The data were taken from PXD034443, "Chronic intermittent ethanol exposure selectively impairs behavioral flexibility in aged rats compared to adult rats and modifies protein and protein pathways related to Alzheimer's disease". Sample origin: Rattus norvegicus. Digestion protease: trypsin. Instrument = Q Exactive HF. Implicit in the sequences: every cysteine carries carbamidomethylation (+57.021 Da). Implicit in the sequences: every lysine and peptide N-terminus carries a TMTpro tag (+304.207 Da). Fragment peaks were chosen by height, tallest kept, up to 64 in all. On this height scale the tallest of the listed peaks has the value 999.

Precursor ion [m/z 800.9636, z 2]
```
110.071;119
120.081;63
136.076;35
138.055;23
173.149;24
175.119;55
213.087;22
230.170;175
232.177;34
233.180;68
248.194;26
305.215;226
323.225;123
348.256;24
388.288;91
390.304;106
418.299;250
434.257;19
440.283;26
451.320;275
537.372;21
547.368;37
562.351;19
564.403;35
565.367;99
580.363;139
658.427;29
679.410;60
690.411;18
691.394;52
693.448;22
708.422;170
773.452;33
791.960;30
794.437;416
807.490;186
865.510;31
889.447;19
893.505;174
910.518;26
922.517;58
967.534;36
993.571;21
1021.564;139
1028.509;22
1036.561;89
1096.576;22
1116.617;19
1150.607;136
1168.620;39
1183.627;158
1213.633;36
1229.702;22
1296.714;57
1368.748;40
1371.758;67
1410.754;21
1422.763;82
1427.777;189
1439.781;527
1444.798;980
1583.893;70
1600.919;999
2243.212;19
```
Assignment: LFNDVQEK
P(correct): 99%
Modifications: only the fixed ones
Monoisotopic mass: 1599.9118 Da
Cleavages seen: 7 of 7
From protein: RNA cytidine acetyltransferase (Nat10, A6HNS0)
Residues whose order the peaks leave open: none
Fragment assignments: 451.320 -> y1 +K; 580.363 -> y2 +E; 708.422 -> y3 +Q; 807.490 -> y4 +V; 922.517 -> y5 +D; 1036.561 -> y6 +N; 1183.627 -> y7 +F; 418.299 -> b1 +L; 565.367 -> b2 +F; 679.410 -> b3 +N; 794.437 -> b4 +D; 893.505 -> b5 +V; 1021.564 -> b6 +Q; 1150.607 -> b7 +E; 562.351 -> y2-H2O; 690.411 -> y3-H2O; 691.394 -> y3-NH3; 390.304 -> a1; 537.372 -> a2; 865.510 -> a5; 993.571 -> a6; 791.960 -> precursor-H2O 2+; 1600.919 -> precursor; 120.081 -> imm. F; 305.215 -> whole tag